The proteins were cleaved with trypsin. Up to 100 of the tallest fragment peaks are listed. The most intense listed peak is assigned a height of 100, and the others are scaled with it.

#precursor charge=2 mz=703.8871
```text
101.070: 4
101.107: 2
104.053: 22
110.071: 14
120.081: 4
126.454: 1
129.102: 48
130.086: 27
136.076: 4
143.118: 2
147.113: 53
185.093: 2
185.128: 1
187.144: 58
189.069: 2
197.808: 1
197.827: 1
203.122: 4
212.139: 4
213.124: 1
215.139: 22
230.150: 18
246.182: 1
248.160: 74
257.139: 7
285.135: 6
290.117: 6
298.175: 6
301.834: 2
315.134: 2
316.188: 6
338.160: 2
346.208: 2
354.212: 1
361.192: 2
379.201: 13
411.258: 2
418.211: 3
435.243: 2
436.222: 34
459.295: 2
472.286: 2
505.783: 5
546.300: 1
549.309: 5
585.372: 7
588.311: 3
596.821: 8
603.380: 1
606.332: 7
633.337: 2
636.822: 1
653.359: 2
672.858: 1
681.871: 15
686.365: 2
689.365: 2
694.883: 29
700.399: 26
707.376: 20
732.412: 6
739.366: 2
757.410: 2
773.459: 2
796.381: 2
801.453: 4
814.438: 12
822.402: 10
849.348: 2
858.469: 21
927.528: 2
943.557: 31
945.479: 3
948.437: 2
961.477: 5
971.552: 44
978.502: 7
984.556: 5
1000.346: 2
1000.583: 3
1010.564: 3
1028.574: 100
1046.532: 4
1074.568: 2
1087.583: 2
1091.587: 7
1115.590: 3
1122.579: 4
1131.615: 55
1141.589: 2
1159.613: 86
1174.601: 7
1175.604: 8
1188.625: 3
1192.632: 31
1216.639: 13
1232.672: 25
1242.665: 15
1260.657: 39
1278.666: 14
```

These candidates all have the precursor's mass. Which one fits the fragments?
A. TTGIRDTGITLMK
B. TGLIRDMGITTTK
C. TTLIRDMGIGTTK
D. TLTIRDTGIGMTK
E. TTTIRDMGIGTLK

TLTIRDTGIGMTK, option D. Matched fragment ions of the b and y series: 3 for A, 5 for B, 13 for C, 24 for D and 4 for E.

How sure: 0.99
Assigned peaks:
  101.107 K immonium
  104.053 M immonium
  129.102 y1-H2O
  130.086 y1-NH3
  147.113 y1
  187.144 a2
  189.069 GM internal
  215.139 b2
  230.150 y2-H2O
  248.160 y2
  290.117 GMT internal
  298.175 b3-H2O
  316.188 b3
  361.192 y3-H2O
  379.201 y3
  411.258 b4-H2O
  418.211 y4-H2O
  436.222 y4
  505.783 b10-H2O++
  546.300 y10++
  549.309 y5
  585.372 b5
  588.311 y6-H2O
  596.821 y11++
  606.332 y6
  653.359 y12++
  689.365 y7-H2O
  694.883 p-H2O++
  700.399 b6
  707.376 y7
  801.453 b7
  822.402 y8
  858.469 b8
  943.557 a9
  961.477 y9-NH3
  971.552 b9
  978.502 y9
  1000.583 a10
  1010.564 b10-H2O
  1028.574 b10
  1074.568 y10-NH3
  1091.587 y10
  1131.615 a11
  1159.613 b11
  1175.604 y11-NH3
  1192.632 y11
  1232.672 a12
  1260.657 b12